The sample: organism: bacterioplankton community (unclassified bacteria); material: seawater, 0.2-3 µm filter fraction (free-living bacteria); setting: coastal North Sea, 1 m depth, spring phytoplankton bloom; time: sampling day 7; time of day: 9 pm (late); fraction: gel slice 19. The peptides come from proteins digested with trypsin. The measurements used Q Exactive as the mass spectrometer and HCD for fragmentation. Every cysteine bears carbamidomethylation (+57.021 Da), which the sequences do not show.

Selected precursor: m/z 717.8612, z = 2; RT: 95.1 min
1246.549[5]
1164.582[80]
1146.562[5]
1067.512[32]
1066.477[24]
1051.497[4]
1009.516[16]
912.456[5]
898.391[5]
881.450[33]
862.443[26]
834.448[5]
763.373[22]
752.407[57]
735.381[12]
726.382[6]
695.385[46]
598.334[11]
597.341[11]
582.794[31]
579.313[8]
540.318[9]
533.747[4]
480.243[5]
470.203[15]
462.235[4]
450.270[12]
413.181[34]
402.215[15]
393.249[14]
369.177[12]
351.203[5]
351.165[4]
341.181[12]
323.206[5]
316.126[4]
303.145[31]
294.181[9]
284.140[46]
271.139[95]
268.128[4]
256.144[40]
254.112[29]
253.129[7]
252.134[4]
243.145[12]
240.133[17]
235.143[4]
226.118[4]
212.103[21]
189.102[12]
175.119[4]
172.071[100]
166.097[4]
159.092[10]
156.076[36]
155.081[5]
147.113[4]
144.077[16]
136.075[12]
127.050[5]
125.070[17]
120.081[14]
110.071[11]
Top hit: NGVPWEGPPVVFH (confident, 99%)
Mods: none
Elemental formula: C69H95N17O17
Explained intensity: 71%
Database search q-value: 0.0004
Residues whose order the peaks leave open: N1-G2, P4-W5, P9-V10
Marked peaks: 156.076 y1, 303.145 y2, 402.215 y3, 598.334 y5, 695.385 y6, 752.407 y7, 881.450 y8, 1164.582 y10, 582.794 y10^2+, 172.071 b2, 271.139 b3, 1146.562 y10-H2O, 253.129 b3-H2O, 254.112 b3-NH3, 351.165 b4-NH3, 144.077 a2, 243.145 a3, 155.081 GP internal, 252.134 GPP internal, 256.144 PW-CO internal, 284.140 PW internal, 294.181 PPV internal, 316.126 WE internal, 351.203 GPPV internal, 393.249 PPVV internal, 413.181 PWE internal, 470.203 PWEG internal, 540.318 PPVVF internal, 110.071 imm. H, 120.081 imm. F, 159.092 imm. W